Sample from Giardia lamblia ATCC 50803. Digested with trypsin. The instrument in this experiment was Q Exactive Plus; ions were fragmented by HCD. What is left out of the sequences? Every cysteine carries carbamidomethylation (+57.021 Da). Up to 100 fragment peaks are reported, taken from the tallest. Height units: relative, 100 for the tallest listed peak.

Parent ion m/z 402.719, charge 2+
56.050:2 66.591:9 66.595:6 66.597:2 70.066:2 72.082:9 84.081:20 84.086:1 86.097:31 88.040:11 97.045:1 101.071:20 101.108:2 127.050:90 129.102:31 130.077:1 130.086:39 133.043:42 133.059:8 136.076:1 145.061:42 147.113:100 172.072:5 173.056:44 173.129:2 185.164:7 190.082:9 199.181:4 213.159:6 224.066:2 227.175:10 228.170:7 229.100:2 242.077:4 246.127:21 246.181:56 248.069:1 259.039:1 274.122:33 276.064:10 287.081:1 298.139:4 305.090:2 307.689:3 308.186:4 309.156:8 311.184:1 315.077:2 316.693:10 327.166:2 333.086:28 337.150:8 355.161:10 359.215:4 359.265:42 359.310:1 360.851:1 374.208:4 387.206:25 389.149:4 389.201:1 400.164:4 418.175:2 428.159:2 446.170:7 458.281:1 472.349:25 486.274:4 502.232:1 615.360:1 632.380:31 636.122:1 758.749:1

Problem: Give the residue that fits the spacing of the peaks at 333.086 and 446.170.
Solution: It works out to 113.084, which fits leucine or isoleucine (L/I) (residue mass 113.084).

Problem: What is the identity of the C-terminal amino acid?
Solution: Lysine [K].

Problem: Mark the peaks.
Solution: 147.113 y1 | 246.181 y2 | 359.265 y3 | 472.349 y4 | 632.380 y5 | 316.693 y5++ | 374.208 y6++ | 173.056 b2 | 333.086 b3 | 446.170 b4 | 129.102 y1-H2O | 130.086 y1-NH3 | 228.170 y2-H2O | 315.077 b3-H2O | 428.159 b4-H2O | 145.061 a2 | 305.090 a3 | 418.175 a4 | 185.164 int IV-CO | 199.181 int II-CO | 213.159 int IV | 227.175 int II | 246.127 int CI-CO | 248.069 int DC-CO | 274.122 int CI | 276.064 int DC | 387.206 int CII | 389.149 int DCI | 486.274 int CIIV | 502.232 int DCII | 72.082 immonium V | 84.081 immonium K-NH3 | 86.097 immonium L/I | 88.040 immonium D | 101.108 immonium K | 133.043 immonium C(cam)

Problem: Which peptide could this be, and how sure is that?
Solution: GDCIIVK
Est. probability: 0.99
Other contenders: none

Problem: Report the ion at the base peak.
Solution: Peak at m/z 147.113, assigned y1: the last residue (K), charge 1+.